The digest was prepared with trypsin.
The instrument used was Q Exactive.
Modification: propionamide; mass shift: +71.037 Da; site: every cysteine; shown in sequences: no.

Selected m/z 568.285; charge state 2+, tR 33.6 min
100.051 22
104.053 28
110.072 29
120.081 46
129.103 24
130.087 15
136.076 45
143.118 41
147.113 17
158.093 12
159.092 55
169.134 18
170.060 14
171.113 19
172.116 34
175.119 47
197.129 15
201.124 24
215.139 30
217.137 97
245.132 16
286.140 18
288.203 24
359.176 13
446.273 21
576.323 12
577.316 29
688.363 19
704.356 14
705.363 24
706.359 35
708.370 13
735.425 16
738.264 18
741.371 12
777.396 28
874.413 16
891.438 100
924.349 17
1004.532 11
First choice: MINAEMLTGR
Confidence in the match: 99%
Could also be: none in contention
Mods: none; Matched intensity: 46%; Bond coverage: 7 of 9; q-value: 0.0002; Stretches of unproven order: L7-G9
Fragment matches:
100.051 22 unknown
104.053 28 imm M
110.072 29 unknown
120.081 46 unknown
129.103 24 unknown
130.087 15 unknown
136.076 45 unknown
143.118 41 unknown
147.113 17 unknown
158.093 12 y1-NH3
159.092 55 unknown
169.134 18 unknown
170.060 14 unknown
171.113 19 unknown
172.116 34 unknown
175.119 47 y1
197.129 15 internal-LT-H2O
201.124 24 unknown
215.139 30 internal-LT
217.137 97 a2
245.132 16 b2
286.140 18 unknown
288.203 24 unknown
359.176 13 b3
446.273 21 y4
576.323 12 unknown
577.316 29 y5
688.363 19 unknown
704.356 14 unknown
705.363 24 unknown
706.359 35 y6
708.370 13 unknown
735.425 16 unknown
738.264 18 unknown
741.371 12 unknown
777.396 28 y7
874.413 16 y8-NH3
891.438 100 y8
924.349 17 unknown
1004.532 11 y9